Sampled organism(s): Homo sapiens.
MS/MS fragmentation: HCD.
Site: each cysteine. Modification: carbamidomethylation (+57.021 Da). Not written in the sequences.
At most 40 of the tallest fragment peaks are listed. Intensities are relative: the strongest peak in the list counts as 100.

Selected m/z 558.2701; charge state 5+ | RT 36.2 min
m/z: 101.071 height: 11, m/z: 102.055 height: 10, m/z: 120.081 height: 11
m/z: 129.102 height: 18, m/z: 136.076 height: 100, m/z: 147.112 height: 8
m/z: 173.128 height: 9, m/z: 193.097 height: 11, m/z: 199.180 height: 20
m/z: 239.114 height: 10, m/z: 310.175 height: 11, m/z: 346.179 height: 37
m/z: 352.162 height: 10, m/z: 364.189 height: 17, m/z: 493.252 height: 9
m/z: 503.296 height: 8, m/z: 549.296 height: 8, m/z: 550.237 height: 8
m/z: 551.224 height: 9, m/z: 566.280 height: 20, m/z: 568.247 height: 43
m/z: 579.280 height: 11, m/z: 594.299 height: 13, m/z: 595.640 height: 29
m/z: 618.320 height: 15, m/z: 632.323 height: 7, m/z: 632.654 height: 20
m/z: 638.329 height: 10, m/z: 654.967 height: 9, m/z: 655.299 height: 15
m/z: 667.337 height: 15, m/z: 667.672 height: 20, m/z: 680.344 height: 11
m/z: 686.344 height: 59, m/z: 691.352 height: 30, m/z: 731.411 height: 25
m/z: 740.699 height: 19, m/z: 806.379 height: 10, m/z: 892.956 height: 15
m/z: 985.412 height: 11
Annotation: 892.956 = y14 2+, 595.640 = y14 3+, 638.329 = y15 3+, 667.337 = y16 3+, 686.344 = y17 3+, 740.699 = y18 3+, 239.114 = b2, 568.247 = b6, 550.237 = b6-H2O, 551.224 = b6-NH3, 985.412 = b10-H2O, 101.071 = Imm-Q, 102.055 = Imm-E, 136.076 = Imm-Y, 667.672 = y16 3+ 13C
Suggested sequence: THSQGGYGSQGYKYNWKLDEARKN - probable, 90%
Modifications: none | Monoisotopic mass: 2786.3161 Da | Precursor error: -0.7 ppm | Organism: Homo sapiens | Order taken from the database: T1-H2, S3-G6, G11-N24